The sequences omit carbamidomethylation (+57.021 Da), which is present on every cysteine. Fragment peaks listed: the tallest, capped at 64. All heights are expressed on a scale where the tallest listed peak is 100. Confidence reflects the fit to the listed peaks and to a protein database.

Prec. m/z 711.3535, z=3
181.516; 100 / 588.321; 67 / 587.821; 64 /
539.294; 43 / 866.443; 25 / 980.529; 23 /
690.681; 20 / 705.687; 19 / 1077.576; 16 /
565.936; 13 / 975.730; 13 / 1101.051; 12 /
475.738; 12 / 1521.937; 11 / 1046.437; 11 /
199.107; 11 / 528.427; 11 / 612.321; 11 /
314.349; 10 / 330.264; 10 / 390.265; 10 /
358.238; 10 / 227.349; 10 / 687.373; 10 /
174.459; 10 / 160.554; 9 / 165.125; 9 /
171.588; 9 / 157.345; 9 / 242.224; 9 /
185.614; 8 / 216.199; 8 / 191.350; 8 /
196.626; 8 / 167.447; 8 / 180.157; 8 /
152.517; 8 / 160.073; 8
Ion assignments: y11++ isotope 588.32, y11++ 587.82, y10++ 539.29, y18++ 866.44, y9 980.53, y10 1077.58, y5 612.32
Proposed peptides:
1. GGGTGAGGASSPTPPPSALTAHQR: 0.60
Measured neutral mass: 2131.039 Da

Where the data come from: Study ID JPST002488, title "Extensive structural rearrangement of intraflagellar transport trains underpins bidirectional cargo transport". Origin (species): Chlamydomonas reinhardtii. The sample: strain: CC-4422 (dhc1b-3, mt+); genotype: dhc1b-3 temperature-sensitive dynein-2 heavy chain mutant; material: cilia; treatment: 34 °C for 10 hours, in situ DSSO cross-linking; medium: Tris-acetate-phosphate (TAP); extract: DSSO cross-linked peptides, size exclusion chromatography fraction; fraction: SEC C4. Proteolytic enzyme: trypsin. Data were collected on Orbitrap Eclipse.